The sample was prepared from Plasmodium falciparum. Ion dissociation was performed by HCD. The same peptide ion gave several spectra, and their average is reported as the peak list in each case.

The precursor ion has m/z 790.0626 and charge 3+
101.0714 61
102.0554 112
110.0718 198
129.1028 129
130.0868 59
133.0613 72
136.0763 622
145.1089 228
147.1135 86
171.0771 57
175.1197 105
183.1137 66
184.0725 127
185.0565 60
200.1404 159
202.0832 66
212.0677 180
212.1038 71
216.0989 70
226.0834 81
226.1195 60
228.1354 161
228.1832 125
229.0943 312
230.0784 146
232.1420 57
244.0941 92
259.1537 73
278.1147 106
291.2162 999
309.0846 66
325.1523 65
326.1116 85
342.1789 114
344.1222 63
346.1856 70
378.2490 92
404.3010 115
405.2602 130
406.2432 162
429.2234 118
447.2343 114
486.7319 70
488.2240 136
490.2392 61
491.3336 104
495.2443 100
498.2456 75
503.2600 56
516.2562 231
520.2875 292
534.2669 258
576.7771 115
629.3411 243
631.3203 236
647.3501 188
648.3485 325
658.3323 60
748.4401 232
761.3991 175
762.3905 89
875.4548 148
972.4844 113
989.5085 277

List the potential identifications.
[iTRAQ4plex]-SNTSINNNYNINNIQNDK[iTRAQ4plex] - very strong

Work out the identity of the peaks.
imm(Q) (101.0714) | imm(Y) (136.0763) | whole tag (145.1089) | int IN-CO (200.1404) | int ND-CO (202.0832) | int NT (216.0989) | int IN (228.1354) | int NN (229.0943) | int ND (230.0784) | b1 (232.1420) | int NY (278.1147) | y1 (291.2162) | int INN (342.1789) | b2 (346.1856) | y2 (406.2432) | b3-H2O (429.2234) | b3 (447.2343) | y3-NH3 (503.2600) | b4-H2O (516.2562) | y3 (520.2875) | b4 (534.2669) | b5-H2O (629.3411) | y4-NH3 (631.3203) | b5 (647.3501) | y4 (648.3485) | b6 (761.3991) | b6 M+1 (762.3905)

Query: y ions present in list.
y1, y2, y3 and y4.

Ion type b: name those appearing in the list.
b1, b2, b3, b4, b5 and b6.

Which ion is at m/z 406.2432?
m/z 406.2432 represents y2, namely the last 2 residues (DK), charge 1+.